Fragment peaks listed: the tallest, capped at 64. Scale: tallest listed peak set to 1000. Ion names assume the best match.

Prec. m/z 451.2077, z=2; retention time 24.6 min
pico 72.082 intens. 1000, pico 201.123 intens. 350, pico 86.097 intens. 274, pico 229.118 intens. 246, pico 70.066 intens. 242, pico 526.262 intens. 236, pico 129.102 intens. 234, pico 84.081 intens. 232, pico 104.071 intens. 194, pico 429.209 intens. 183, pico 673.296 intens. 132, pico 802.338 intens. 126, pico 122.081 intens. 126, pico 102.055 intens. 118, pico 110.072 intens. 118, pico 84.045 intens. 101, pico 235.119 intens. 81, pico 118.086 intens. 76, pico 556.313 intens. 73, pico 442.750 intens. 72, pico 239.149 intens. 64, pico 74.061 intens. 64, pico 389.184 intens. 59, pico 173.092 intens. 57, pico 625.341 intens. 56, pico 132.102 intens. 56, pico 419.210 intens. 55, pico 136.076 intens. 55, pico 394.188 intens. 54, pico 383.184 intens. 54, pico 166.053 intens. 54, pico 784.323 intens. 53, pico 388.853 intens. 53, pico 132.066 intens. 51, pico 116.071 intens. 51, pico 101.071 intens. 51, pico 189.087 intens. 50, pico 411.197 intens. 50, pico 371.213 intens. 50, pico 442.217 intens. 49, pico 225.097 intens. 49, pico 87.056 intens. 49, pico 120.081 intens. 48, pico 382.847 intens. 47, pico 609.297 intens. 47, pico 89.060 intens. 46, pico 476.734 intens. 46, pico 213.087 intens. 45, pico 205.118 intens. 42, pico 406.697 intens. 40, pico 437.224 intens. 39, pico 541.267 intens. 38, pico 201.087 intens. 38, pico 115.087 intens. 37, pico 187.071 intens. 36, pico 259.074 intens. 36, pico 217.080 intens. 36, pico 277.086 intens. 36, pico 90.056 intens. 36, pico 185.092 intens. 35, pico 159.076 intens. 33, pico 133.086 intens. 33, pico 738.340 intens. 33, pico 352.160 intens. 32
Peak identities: {"imm(V)": 72.082, "a2": 201.123, "b2": 229.118, "imm(P)": 70.066, "y5": 526.262, "y4": 429.209, "y6": 673.296, "y7": 802.338, "imm(E)": 102.055, "imm(H)": 110.072, "imm(E-H2O)": 84.045, "int. PH": 235.119, "y1": 118.086, "p-CH4SO++": 419.210, "b7": 784.323, "y4-H2O": 411.197, "int. HS": 225.097, "y6-CH4SO": 609.297, "y2": 205.118, "int. EM(ox)-H2O": 259.074, "int. EM(ox)": 277.086, "y7-CH4SO": 738.340}
Suggested sequence: VEM(ox)PHSSV
P(correct): 0.99
Modifications: oxidation on M3; Formula: C37H60N10O14S; Error: -0.3 ppm; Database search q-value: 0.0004; Protein: Zinc finger protein 148 (ZNF148, Q9UQR1); Protein's organism: Homo sapiens; Order taken from the database: H5-S6

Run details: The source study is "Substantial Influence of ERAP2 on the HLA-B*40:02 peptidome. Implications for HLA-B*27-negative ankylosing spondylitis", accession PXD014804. This one is from Homo sapiens. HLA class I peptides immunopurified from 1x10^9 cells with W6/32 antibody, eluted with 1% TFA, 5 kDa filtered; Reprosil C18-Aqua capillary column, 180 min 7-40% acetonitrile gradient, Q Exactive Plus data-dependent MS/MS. The sample: strain: HMy2.C1R transfected with HLA-B*40:02; material: B lymphoblastoid cells; extract: HLA class I-bound peptides (W6/32 immunoaffinity, acid elution). Digestion enzyme: none used. Fragmentation = HCD.